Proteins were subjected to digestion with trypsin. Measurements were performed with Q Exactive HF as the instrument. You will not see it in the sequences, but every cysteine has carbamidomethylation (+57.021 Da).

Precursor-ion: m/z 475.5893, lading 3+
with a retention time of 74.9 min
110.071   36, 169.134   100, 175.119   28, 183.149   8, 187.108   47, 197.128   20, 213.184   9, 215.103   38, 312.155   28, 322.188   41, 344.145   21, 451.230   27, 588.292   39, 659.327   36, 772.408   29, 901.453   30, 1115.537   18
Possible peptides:
* IPVDVELAHEFR - 60%
* VPVEVELAHEFR - 25%
Observed mass: 1423.746 Da
Assignments for the first candidate:
110.071   36 [imm. H], 169.134   100 [int PV-CO], 175.119   28 [y1], 183.149   8 [a2], 187.108   47 [int VD-CO], 197.128   20 [int PV], 213.184   9 [?], 215.103   38 [int VD], 312.155   28 [int PVD], 322.188   41 [y2], 344.145   21 [int DVE], 451.230   27 [y3], 588.292   39 [y4], 659.327   36 [y5], 772.408   29 [y6], 901.453   30 [y7], 1115.537   18 [y9]